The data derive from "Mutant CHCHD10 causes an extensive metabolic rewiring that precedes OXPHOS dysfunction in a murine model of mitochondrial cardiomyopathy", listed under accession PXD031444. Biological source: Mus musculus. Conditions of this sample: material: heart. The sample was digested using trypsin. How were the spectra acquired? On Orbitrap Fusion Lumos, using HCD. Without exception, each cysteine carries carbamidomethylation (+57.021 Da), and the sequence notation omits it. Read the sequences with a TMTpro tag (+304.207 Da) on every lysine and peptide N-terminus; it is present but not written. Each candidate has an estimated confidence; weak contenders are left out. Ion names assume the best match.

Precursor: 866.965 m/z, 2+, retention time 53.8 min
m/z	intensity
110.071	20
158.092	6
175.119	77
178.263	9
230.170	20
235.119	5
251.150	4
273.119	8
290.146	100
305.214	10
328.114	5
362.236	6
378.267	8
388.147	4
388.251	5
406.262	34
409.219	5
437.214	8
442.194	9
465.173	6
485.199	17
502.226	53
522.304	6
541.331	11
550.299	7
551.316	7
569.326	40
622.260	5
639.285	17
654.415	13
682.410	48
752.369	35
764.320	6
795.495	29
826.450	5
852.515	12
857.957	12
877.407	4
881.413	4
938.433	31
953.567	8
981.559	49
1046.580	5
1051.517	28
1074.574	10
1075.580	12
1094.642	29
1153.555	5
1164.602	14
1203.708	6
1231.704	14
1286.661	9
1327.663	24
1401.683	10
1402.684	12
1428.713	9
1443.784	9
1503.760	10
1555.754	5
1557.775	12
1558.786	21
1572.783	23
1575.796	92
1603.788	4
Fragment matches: 175.119 = y1, 290.146 = y2, 502.226 = y4, 639.285 = y5, 752.369 = y6, 881.413 = y7, 938.433 = y8, 1051.517 = y9, 1164.602 = y10, 1327.663 = y11, 406.262 = b1, 569.326 = b2, 682.410 = b3, 795.495 = b4, 852.515 = b5, 981.559 = b6, 1094.642 = b7, 1231.704 = b8, 1443.784 = b10, 158.092 = y1-17, 273.119 = y2-17, 388.147 = y3-17, 485.199 = y4-17, 622.260 = y5-17, 551.316 = b2-18, 378.267 = a1, 541.331 = a2, 654.415 = a3, 953.567 = a6, 1203.708 = a8, 857.957 = parent-18^2+, 235.119 = internal-HP, 251.150 = internal-LH, 328.114 = internal-PDD, 437.214 = internal-GELH, 465.173 = internal-HPDD, 110.071 = imm. H, 305.214 = intact tag
Top candidate: TYIIGELHPDDR
Estimated probability: 0.99
Formula: C71[13C]7H122N18[15N]2O24
Calculated monoisotopic mass: 1731.9116 Da
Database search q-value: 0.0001
Order taken from the database: P9-D10